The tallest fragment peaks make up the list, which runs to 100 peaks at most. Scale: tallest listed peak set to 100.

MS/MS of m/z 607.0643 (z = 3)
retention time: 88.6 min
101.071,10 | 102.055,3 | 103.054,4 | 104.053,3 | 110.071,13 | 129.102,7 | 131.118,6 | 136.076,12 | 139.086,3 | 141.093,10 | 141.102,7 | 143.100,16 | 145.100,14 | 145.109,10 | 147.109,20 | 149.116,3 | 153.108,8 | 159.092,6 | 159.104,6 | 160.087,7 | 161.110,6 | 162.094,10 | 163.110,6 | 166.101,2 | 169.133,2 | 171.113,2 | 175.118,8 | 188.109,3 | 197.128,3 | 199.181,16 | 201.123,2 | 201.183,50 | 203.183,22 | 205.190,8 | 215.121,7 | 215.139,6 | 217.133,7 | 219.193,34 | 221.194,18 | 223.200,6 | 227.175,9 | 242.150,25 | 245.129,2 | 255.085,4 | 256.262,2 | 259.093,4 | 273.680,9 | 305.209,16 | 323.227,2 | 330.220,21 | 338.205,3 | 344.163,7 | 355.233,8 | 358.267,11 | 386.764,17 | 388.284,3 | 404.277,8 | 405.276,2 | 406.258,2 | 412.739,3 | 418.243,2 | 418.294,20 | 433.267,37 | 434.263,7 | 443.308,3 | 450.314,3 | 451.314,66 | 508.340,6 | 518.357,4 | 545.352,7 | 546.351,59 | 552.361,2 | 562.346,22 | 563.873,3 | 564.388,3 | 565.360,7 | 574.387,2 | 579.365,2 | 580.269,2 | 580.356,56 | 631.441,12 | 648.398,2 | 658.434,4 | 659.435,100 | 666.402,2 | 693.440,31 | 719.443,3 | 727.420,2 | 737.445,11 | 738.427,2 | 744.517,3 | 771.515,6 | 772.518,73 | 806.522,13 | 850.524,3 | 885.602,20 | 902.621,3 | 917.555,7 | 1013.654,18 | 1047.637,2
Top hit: (+304.21)-QLLILQLLEK(+304.21)
Match confidence: 99%
PTMs: an iTRAQ 8-plex tag on the N-terminus and an iTRAQ 8-plex tag on K10
Calculated monoisotopic mass: 1818.1804 Da
Backbone bonds with an ion: 9 of 9
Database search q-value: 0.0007
Source protein: Myocardial zonula adherens protein (MYZAP, P0CAP1)
Location: 385-394
Species: Homo sapiens
Precursor neutral mass: 1818.171 Da
Identified fragments: b3 at 659.435, b4 at 772.518, y1 at 451.314, b2 at 546.351, y2 at 580.356, b1 at 433.267, y3 at 693.440, int LQ at 242.150, y2-18 at 562.346, b5 at 885.602, b6 at 1013.654, int LL-28 at 199.181, whole tag at 305.209, y4 at 806.522, a3 at 631.441, imm(Q) at 101.071, int LL at 227.175, int ILQ at 355.233, y5-17 at 917.555, a2 at 518.357, imm(E) at 102.055, a1 at 405.276

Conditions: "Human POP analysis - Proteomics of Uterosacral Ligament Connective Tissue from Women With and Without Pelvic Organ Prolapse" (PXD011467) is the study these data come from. Sample organism: Homo sapiens. The sample: material: uterosacral ligament connective tissue. Proteins were subjected to digestion with trypsin. Instrument of acquisition: Q Exactive.